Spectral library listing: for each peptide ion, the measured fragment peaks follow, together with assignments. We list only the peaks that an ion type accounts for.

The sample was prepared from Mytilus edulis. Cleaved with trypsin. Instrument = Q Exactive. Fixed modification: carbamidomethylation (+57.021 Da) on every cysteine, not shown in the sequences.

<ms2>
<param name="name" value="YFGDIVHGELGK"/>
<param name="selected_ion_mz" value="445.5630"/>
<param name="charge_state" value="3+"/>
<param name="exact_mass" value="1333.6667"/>
<peak_list>
<p MZ="110.0712" int="1115" assignment="imm H"/>
<p MZ="120.0805" int="4631" assignment="imm F"/>
<p MZ="129.1019" int="1122" assignment="y(1)-H2O"/>
<p MZ="130.0857" int="660" assignment="y(1)-NH3"/>
<p MZ="136.0753" int="10000" assignment="imm Y"/>
<p MZ="147.1123" int="583" assignment="y(1)"/>
<p MZ="177.1016" int="192" assignment="internal FG-CO"/>
<p MZ="186.1232" int="409" assignment="y(2)-H2O"/>
<p MZ="195.0868" int="423" assignment="internal HG"/>
<p MZ="204.1337" int="1343" assignment="y(2)"/>
<p MZ="205.0963" int="296" assignment="internal FG"/>
<p MZ="237.1332" int="294" assignment="internal VH"/>
<p MZ="283.1431" int="2144" assignment="a(2)"/>
<p MZ="286.1383" int="778" assignment="internal GDI"/>
<p MZ="306.1182" int="350" assignment="internal HGE-H2O"/>
<p MZ="311.1390" int="147" assignment="b(2)"/>
<p MZ="317.2179" int="733" assignment="y(3)"/>
<p MZ="320.1228" int="1238" assignment="internal FGD"/>
<p MZ="320.6739" int="837" assignment="y(6)^2"/>
<p MZ="324.1288" int="547" assignment="internal HGE"/>
<p MZ="370.2076" int="330" assignment="y(7)^2"/>
<p MZ="423.1968" int="309" assignment="internal VHGE"/>
<p MZ="426.7489" int="267" assignment="y(8)^2"/>
<p MZ="428.2496" int="100" assignment="y(4)-H2O"/>
<p MZ="437.2120" int="435" assignment="internal HGEL"/>
<p MZ="503.2808" int="1487" assignment="y(5)"/>
<p MZ="512.7717" int="625" assignment="y(10)^2"/>
<p MZ="586.3080" int="271" assignment="y(11)^2"/>
<p MZ="622.3309" int="293" assignment="y(6)-H2O"/>
<p MZ="640.3385" int="2603" assignment="y(6)"/>
<p MZ="739.4069" int="964" assignment="y(7)"/>
<p MZ="852.4850" int="263" assignment="y(8)"/>
<p MZ="1024.5348" int="219" assignment="y(10)"/>
</peak_list>
</ms2>
Assignment confidence: confident